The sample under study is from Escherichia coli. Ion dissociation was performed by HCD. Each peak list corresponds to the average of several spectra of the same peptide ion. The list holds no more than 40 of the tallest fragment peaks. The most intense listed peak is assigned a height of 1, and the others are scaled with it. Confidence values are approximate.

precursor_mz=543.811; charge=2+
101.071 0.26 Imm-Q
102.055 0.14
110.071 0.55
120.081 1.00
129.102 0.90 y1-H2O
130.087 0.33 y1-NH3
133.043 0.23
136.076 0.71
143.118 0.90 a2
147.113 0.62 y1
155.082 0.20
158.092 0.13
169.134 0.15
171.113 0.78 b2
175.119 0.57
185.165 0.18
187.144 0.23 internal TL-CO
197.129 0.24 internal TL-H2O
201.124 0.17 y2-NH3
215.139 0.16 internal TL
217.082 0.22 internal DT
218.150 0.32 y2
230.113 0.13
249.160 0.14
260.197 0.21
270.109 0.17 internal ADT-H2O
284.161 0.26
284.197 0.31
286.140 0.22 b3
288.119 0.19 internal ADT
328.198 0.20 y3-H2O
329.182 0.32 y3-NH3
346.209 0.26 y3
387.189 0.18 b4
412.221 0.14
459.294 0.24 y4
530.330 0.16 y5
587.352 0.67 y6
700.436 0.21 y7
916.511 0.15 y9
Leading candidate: VADTLGALQAK (confidence 99%)
Modified residues: none
Molecular formula: C47H83N13O16
Calculated mass: 1085.6081 Da
Intensity explained: 62%
Protein match: Phosphoglycolate phosphatase (gph, P32662)
Taxon: Escherichia coli